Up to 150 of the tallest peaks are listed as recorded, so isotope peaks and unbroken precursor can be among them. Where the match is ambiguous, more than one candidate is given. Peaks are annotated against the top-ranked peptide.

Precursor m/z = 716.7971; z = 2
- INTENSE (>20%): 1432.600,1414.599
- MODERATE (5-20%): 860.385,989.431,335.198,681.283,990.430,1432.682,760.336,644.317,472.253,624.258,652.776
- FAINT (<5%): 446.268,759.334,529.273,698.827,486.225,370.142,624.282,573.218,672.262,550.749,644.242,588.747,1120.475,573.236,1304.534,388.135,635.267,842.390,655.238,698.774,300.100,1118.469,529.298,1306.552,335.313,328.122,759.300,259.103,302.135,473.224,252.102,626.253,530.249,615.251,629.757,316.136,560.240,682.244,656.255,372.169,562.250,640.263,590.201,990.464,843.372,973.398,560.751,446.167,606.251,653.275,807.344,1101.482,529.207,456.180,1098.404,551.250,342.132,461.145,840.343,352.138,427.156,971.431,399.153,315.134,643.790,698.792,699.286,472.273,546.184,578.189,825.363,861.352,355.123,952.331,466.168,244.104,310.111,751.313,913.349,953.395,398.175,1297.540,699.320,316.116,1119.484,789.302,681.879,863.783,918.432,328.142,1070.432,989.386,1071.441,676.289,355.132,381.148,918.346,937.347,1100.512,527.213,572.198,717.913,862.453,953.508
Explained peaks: 1432.600: precursor; 860.385: y8; 989.431: y9; 335.198: y3; 681.283: y13(2+); 990.430: y9 iso1; 644.317: y6; 472.253: y4; 624.258: y11(2+); 652.776: y12(2+); 759.334: y7; 529.273: y5; 573.218: b6; 672.262: y13-H2O(2+); 1304.534: y12; 1118.469: y10; 615.251: y11-H2O(2+); 656.255: b7-H2O; 843.372: y8-NH3; 653.275: y12(2+) iso1; 1098.404: b11; 971.431: y9-H2O; 315.134: b4; 316.116: int(GEE); 789.302: b8
Peptide matches:
1. AGGEEETDDGHSTK: 0.99
PTMs: none | Error: +3.2 ppm | Intensity explained: 50% | Bonds covered: 11 of 13 | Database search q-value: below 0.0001 | Residues the ladder does not order: S12-K14

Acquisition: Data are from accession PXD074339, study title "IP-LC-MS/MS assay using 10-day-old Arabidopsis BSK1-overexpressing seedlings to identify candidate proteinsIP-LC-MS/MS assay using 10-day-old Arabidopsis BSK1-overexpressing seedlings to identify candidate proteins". This sample is of Arabidopsis thaliana origin. The proteins underwent trypsin digestion. MS/MS on timsTOF Pro, fragmentation by CID.